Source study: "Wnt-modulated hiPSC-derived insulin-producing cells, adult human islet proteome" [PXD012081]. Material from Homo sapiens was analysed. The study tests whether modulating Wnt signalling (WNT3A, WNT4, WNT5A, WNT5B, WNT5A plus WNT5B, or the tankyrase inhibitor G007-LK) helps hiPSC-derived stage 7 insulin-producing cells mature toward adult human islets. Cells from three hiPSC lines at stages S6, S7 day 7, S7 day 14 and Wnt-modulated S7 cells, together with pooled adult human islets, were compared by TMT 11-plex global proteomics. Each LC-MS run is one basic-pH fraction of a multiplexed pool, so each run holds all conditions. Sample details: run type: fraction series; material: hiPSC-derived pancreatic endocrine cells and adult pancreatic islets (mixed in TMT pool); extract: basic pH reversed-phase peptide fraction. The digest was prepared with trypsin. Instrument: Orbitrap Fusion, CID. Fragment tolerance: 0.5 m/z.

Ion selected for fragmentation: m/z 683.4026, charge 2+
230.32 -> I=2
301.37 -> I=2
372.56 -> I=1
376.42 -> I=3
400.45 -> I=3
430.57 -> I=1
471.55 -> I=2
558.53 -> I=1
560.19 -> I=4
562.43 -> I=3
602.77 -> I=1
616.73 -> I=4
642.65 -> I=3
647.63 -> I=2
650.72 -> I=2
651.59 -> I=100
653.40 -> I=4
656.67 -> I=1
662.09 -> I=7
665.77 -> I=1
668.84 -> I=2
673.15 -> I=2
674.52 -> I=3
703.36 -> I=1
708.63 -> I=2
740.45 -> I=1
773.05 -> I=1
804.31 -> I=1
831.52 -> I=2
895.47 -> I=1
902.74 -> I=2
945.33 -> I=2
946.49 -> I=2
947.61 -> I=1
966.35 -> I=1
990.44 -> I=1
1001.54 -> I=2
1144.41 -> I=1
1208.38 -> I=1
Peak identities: [(376.42, "y1+ +K[TMT6plex]"), (562.43, "y2+ +W"), (301.37, "b1+ +[TMT6plex]-A"), (400.45, "b2+ +V"), (471.55, "b3+ +A"), (674.52, "prec-H2O++")]
Best candidate: [TMT6plex]-AVASM[Oxidation]VWK[TMT6plex] (prob. 90%)
Precursor mass error: +1.1 ppm | Bonds covered: 5 of 7 | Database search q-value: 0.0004 | Source protein: Mitochondrial intermediate peptidase (MIPEP, Q99797) | Residues: 640-647 | Observed mass: 1364.791 Da